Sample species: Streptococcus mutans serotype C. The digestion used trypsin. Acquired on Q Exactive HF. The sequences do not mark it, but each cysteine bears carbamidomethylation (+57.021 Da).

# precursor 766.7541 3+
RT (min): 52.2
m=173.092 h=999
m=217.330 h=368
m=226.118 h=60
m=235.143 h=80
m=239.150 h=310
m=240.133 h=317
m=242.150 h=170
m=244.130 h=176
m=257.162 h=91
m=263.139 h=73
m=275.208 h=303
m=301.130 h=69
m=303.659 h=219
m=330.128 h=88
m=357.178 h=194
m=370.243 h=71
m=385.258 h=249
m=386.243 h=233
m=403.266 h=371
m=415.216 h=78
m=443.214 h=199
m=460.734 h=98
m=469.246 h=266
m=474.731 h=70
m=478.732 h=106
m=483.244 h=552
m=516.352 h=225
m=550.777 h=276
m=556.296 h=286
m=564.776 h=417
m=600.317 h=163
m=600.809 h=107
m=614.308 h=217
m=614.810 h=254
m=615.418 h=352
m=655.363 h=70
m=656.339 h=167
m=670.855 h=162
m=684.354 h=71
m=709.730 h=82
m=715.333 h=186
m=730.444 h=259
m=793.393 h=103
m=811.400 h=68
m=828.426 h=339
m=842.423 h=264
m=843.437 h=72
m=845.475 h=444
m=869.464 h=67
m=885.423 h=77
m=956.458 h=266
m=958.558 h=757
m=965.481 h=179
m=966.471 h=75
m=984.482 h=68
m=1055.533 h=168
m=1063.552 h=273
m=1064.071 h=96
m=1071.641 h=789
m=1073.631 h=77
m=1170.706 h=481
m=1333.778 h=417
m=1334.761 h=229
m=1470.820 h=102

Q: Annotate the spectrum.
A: 275.208 = y_2 +KK | 403.266 = y_3 +Q | 516.352 = y_4 +I | 615.418 = y_5 +V | 730.444 = y_6 +D | 845.475 = y_7 +D | 958.558 = y_8 +I | 1071.641 = y_9 +I | 1170.706 = y_10 +V | 1333.778 = y_11 +Y | 1470.820 = y_12 +H | 173.092 = b_2 +TA | 244.130 = b_3 +A | 715.333 = b_7 | 828.426 = b_8 +I | 965.481 = b_9 +H | 483.244 = b_9^2 | 564.776 = b_10^2 +Y | 614.308 = b_11^2 +V | 670.855 = b_12^2 +I | 842.423 = b_15^2 +IDD | 385.258 = y_3-18 | 386.243 = y_3-17 | 226.118 = b_3-18 | 811.400 = b_8-17 | 474.731 = b_9-17^2 | 235.143 = internal YV-28 | 242.150 = internal IQ | 257.162 = internal QK | 263.139 = internal YV | 301.130 = internal HY | 330.128 = internal DDV | 370.243 = internal IQK | 443.214 = internal IDDV | 614.810 = b_11^2 M+1

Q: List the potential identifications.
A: TAADNKNIHYVIIDDVIQKK
P(correct): 0.99
Competing matches: -

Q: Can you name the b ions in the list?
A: b2, b3, b7, b8, b9, b10, b11, b12 and b15.

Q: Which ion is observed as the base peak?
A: The ion observed at m/z 173.092 is b_2. It represents the first 2 residues (TA), charge 1+.

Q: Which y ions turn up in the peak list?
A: y2, y3, y4, y5, y6, y7, y8, y9, y10, y11 and y12.